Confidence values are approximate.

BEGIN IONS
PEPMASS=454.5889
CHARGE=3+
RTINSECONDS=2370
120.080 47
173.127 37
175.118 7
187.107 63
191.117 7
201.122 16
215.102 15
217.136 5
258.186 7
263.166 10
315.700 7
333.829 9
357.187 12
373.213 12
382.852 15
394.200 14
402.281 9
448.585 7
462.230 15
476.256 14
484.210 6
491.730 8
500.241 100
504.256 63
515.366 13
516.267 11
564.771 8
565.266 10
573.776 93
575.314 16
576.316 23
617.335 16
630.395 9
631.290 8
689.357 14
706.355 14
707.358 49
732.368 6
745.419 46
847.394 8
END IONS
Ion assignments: y3 +VRK 402.281, y4 +L 515.366, y4++ 258.186, y5 +D 630.395, y5++ 315.700, y6 +N[+0.9840] 745.419, y6++ 373.213, b3 +REA 357.187, b4 +F 504.256, b5 +I 617.335, b6 +N[+0.9840] 732.368, b7 +D 847.394, precursor-H2O+++ 448.585, immonium F 120.080
Top candidate: REAFIN[+0.9840]DLVRK (99%)
PTMs: deamidation on N6 | Elemental formula: C60H100N18O18 | Share of listed intensity explained: 31%

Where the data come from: Species in the dataset: Yarrowia lipolytica and Rhodotorula toruloides. Experimental condition: strain: IFO0880; material: cells; method: label-free data-dependent acquisition, Orbitrap Fusion Lumos. Protease used: trypsin. Acquired with HCD fragmentation.